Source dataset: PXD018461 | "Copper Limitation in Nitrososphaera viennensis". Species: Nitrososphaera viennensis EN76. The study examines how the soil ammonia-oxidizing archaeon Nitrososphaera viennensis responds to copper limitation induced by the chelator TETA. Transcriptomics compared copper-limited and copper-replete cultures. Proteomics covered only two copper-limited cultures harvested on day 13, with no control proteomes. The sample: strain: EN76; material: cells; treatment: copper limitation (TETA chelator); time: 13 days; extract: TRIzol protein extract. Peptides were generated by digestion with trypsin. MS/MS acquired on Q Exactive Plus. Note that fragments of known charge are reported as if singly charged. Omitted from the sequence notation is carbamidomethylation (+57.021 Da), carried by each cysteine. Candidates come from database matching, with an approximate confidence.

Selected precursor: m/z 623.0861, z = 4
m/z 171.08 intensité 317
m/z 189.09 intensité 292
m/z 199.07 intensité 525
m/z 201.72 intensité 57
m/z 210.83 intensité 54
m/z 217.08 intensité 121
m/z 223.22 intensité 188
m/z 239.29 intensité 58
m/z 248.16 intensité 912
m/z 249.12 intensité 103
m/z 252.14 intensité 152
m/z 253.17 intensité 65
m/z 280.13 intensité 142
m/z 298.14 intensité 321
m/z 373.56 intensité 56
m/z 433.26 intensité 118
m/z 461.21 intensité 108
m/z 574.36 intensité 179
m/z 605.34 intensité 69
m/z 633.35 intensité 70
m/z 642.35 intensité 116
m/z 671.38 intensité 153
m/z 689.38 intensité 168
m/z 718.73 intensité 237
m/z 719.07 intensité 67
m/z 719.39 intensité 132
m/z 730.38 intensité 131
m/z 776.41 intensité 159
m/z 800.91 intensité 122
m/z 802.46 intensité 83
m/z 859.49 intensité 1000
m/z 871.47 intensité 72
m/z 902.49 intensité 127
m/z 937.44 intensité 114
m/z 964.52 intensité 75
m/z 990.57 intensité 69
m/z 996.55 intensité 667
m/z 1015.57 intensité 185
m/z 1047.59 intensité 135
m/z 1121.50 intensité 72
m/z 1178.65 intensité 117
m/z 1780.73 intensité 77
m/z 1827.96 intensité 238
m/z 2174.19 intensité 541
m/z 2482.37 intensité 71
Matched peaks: 189.09 = a2, 199.07 = b2-18, 217.08 = b2, 248.16 = y2, 249.12 = int(TF), 298.14 = b3-18, 433.26 = int(YIR), 461.21 = b4-18, 574.36 = y5, 633.35 = y17^3, 642.35 = y12^2, 671.38 = y6-18, 689.38 = y6, 730.38 = b6-18, 802.46 = y7, 859.49 = y8, 871.47 = y16^2, 996.55 = y9, 2174.19 = y19
Likeliest peptide: ESVYIRPLTFVGMHGIDLNVTK, 99%
Modified residues: none
Formula: C113H181N29O32S
Calculated monoisotopic mass: 2488.3148 Da
Precursor mass error: +0.2 ppm
Matched intensity: 64%
Source protein: Branched-chain-amino-acid aminotransferase (ilvE1, A0A060HE93)
Location: 94-115